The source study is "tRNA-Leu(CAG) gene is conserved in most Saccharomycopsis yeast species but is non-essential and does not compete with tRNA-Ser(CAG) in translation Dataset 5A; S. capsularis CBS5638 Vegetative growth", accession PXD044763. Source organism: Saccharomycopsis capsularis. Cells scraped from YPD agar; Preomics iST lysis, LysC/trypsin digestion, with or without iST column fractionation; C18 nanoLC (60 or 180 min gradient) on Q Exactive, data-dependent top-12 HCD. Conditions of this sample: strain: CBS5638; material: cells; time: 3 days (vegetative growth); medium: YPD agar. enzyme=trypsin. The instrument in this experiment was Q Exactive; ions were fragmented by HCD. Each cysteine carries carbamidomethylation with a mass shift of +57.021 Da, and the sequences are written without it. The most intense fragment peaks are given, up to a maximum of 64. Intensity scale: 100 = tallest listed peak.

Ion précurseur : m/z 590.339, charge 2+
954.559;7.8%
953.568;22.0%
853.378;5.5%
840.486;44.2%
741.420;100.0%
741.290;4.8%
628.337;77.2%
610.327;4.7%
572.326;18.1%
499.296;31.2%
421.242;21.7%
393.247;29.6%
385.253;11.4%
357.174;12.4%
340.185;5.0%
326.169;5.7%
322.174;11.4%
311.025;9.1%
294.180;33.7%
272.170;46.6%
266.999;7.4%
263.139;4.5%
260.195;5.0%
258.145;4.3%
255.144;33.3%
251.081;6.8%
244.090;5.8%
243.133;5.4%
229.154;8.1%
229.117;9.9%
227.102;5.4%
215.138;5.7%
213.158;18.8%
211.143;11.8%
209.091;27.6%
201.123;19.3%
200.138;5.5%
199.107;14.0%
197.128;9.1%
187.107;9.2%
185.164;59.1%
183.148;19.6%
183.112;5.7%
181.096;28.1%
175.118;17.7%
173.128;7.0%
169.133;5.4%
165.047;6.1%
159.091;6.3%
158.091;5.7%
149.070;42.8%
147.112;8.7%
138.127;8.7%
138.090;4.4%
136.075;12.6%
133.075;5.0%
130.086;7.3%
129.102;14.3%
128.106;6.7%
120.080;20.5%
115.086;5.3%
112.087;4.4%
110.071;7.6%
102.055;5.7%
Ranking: none found
Neutral mass: 1178.663 Da